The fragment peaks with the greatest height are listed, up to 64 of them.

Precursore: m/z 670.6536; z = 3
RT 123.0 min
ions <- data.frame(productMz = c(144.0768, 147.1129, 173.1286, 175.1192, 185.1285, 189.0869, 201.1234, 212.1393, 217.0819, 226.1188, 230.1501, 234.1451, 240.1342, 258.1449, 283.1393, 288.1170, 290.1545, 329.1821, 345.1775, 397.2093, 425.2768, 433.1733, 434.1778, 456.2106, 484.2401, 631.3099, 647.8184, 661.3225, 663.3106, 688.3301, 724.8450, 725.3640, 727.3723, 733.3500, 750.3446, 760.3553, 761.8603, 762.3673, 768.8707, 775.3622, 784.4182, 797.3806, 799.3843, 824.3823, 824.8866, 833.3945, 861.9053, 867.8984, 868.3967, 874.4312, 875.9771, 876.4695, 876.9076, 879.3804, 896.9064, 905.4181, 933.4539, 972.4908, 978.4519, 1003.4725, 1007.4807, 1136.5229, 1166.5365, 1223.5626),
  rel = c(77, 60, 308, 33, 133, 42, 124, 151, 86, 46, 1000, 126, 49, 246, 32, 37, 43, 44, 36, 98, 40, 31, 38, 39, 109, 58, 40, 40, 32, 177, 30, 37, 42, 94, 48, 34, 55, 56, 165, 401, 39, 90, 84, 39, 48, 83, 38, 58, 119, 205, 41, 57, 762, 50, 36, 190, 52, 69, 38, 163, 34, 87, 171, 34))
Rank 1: [Carbamidomethyl]-SLSEAGNKYEVSGFSYSK, probability 0.80
Measured neutral mass: 2008.939 Da
Peak assignments: 147.1129 (y1); 173.1286 (LS-28 internal); 189.0869 (SE-28 internal); 201.1234 (LS internal); 217.0819 (SE internal); 230.1501 (a2); 234.1451 (y2); 240.1342 (b2-18); 258.1449 (b2); 288.1170 (SEA internal); 345.1775 (b3); 397.2093 (y3); 456.2106 (b4-18); 484.2401 (y4); 631.3099 (y5); 647.8184 (y11^2+); 688.3301 (y6); 724.8450 (y13-17^2+); 733.3500 (y13^2+); 760.3553 (y14-17^2+); 768.8707 (y14^2+); 775.3622 (y7); 824.3823 (y15-18^2+); 824.8866 (y15-17^2+); 833.3945 (y15^2+); 867.8984 (y16-18^2+); 868.3967 (y16-17^2+); 874.4312 (y8); 876.9076 (y16^2+); 933.4539 (y17^2+); 1003.4725 (y9); 1007.4807 (b9); 1136.5229 (b10); 1166.5365 (y10)

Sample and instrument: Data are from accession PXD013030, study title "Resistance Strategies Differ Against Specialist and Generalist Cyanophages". The digesting enzyme was trypsin. Spectra were acquired by HCD fragmentation; the instrument was Q Exactive.